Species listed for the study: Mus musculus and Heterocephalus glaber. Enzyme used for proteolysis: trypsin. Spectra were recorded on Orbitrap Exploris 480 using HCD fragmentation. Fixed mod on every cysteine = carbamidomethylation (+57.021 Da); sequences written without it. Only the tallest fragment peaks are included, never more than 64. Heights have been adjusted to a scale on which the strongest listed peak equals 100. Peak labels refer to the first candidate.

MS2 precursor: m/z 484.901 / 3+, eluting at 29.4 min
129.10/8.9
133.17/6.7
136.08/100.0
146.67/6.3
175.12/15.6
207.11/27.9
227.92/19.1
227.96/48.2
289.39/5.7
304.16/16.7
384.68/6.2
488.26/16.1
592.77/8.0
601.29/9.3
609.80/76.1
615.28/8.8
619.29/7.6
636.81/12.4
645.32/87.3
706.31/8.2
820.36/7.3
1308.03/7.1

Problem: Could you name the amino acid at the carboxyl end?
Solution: Arginine (R).

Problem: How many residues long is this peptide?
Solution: 11 residues in total.

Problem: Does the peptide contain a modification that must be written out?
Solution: None to report.

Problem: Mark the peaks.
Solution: 175.12 [y1 +R]; 304.16 [y2 +E]; 619.29 [y4 +WE]; 706.31 [y5 +S]; 488.26 [y7++ +IR]; 609.80 [y9++ +NE]; 645.32 [y10++ +A]; 601.29 [y9-NH3++]; 636.81 [y10-NH3++]; 207.11 [a2]; 136.08 [imm(Y)]

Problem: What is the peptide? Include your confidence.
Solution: YANEIRSWEER
How sure: secure
Runners-up: none

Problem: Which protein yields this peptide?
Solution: Transcription factor A, mitochondrial (TFAM, A0A0N8ET49, Heterocephalus glaber), residues 211 to 221 (shared; other genes: 1).

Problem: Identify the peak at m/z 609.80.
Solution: The ion y9++ gives the peak at m/z 609.80; it corresponds to the last 9 residues (NEIRSWEER), charge 2+.